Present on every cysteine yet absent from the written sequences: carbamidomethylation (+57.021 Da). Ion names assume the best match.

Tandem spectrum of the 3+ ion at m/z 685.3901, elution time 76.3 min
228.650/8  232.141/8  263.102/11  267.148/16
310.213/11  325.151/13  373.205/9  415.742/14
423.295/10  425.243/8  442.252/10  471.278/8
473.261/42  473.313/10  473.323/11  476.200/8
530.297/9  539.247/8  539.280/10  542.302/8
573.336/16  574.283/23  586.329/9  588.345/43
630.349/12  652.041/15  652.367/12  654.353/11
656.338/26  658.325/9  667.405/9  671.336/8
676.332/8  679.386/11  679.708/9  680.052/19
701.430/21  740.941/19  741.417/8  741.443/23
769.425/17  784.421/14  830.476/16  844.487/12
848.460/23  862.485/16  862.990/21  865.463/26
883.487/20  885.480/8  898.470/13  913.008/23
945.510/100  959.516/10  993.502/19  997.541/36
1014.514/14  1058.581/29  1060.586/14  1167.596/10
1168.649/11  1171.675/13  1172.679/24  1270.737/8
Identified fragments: 228.650: y4-NH3 2+, 232.141: y2, 310.213: PLV internal, 415.742: y7 2+, 423.295: PLVL internal, 442.252: b8 2+, 473.261: y8 2+, 473.323: y4, 574.283: b5, 586.329: y10 2+, 588.345: y5, 671.336: b6, 679.386: parent-H2O 3+, 679.708: parent-NH3 3+, 701.430: y6, 740.941: y13 2+, 741.443: y13 2+ iso1, 784.421: b7, 830.476: y7, 862.485: y15 2+, 862.990: y15 2+ iso1, 883.487: b8, 913.008: y16 2+, 945.510: y8, 1058.581: y9, 1171.675: y10, 1270.737: y11
Candidate: TKTENPLVLIDEIDKIGR, almost certain
Mods: none
Monoisotopic mass: 2053.1419 Da
Explained intensity: 52%
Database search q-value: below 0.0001
Probable second peptide in the scan: TTGIVEINFTFK (2+), giving 656.338: y5, 769.425: y6, 898.470: y7, 997.541: y8

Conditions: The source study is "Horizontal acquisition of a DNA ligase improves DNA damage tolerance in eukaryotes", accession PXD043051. The sample derives from Adineta vaga. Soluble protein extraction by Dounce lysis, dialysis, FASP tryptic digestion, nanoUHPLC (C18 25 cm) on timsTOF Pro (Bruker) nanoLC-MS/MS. Conditions of this sample: material: whole animal soluble protein extract. Enzyme used for proteolysis: trypsin. The instrument was timsTOF Pro.